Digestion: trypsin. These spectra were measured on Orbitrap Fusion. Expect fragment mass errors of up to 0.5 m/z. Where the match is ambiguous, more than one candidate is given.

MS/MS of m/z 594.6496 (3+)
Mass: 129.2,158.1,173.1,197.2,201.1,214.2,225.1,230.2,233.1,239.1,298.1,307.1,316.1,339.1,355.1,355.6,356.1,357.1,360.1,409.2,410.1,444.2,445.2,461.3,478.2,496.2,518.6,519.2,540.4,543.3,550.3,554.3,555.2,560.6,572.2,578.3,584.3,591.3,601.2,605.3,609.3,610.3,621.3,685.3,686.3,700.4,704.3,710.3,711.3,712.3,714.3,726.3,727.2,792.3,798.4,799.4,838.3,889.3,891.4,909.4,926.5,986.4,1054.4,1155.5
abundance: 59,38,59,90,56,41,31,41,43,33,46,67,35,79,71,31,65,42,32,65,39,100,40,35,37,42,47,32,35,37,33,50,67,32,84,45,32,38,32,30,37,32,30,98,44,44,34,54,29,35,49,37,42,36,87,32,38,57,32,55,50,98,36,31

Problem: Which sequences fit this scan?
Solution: {"QLNASLTQQLIQHC[Carbamidomethyl]K": 0.99}

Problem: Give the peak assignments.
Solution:
| m/z | ion |
|---|---|
| 307.1 | y(2) |
| 444.2 | y(3) |
| 572.2 | y(4) |
| 685.3 | y(5) |
| 798.4 | y(6) |
| 926.5 | y(7) |
| 1054.4 | y(8) |
| 1155.5 | y(9) |
| 578.3 | y(9)++ |
| 714.3 | y(12)++ |
| 445.2 | y(3) isotope |
| 686.3 | y(5) isotope |
| 799.4 | y(6) isotope |